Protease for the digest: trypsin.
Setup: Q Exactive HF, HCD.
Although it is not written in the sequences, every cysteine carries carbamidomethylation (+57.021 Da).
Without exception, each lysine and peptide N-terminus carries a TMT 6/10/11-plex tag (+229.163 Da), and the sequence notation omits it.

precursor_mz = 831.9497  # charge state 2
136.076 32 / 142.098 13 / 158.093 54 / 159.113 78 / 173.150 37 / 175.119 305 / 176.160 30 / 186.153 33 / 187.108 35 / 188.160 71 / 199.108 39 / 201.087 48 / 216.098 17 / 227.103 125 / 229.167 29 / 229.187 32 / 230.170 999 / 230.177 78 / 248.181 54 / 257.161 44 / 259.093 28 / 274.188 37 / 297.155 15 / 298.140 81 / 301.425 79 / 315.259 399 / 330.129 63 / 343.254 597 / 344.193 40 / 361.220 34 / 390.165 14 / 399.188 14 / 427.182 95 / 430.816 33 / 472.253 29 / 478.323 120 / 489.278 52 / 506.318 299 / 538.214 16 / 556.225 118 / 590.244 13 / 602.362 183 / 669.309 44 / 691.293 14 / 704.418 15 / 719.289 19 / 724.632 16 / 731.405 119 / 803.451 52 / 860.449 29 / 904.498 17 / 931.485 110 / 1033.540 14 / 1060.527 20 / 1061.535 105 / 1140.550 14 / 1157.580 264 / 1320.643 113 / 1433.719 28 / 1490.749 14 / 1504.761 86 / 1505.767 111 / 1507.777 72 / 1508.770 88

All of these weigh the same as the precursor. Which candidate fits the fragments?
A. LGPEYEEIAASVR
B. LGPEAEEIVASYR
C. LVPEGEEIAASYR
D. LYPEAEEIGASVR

Answer: D

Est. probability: 99%
Identified fragments:
- immonium Y, 136.08
- y1-NH3, 158.09
- internal SV-CO, 159.11
- y1, 175.12
- internal SV, 187.11
- internal PE-CO, 199.11
- internal EA, 201.09
- internal GAS, 216.10
- internal PE, 227.10
- whole tag, 230.17
- y2-NH3, 257.16
- internal EE, 259.09
- y2, 274.19
- internal PEA, 298.14
- a1, 315.26
- internal EAE, 330.13
- b1, 343.25
- y3-NH3, 344.19
- y3, 361.22
- internal YPE, 390.17
- internal PEAE, 427.18
- y5-NH3, 472.25
- a2, 478.32
- y5, 489.28
- b2, 506.32
- internal PEAEE, 556.23
- y6, 602.36
- internal PEAEEI, 669.31
- y7, 731.41
- b5, 803.45
- y8, 860.45
- y9, 931.49
- a7, 1033.54
- y10, 1060.53
- b7, 1061.54
- y11-NH3, 1140.55
- y11, 1157.58
- y12, 1320.64